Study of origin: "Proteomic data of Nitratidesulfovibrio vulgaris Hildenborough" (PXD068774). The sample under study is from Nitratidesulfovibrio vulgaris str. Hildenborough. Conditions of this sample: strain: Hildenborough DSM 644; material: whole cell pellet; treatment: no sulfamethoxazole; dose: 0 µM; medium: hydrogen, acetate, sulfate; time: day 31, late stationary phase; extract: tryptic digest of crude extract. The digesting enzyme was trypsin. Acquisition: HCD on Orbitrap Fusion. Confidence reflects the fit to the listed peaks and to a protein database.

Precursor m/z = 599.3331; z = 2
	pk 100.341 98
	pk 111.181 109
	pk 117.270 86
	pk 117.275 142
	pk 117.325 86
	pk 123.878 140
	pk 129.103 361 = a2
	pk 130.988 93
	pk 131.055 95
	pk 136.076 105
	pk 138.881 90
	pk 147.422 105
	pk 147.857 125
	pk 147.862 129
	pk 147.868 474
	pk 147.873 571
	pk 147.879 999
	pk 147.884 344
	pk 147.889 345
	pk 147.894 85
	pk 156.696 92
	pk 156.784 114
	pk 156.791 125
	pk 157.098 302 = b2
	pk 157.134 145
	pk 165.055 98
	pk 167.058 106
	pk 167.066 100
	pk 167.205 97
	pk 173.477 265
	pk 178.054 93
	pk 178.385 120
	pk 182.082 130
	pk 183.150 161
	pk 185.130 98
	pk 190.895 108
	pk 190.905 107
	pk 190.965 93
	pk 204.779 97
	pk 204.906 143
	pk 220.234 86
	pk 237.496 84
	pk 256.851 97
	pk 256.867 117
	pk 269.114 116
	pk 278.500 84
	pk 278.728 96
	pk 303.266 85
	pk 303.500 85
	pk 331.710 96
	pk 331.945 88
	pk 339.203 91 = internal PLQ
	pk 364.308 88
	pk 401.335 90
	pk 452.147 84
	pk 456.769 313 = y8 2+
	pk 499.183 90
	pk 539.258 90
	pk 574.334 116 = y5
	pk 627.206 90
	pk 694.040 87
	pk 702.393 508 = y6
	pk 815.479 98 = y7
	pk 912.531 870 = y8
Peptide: GVEPLQQSALR
Match probability: 0.99
PTMs: none
Calculated mass: 1196.6513 Da
Error: +0.3 ppm
Explained intensity: 25%
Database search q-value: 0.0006
Protein: Methyl-accepting chemotaxis protein (DVU_1962, Q72AN0)
Position in protein: 201-211
Taxon: Nitratidesulfovibrio vulgaris
Order taken from the database: G1-V2, Q7-R11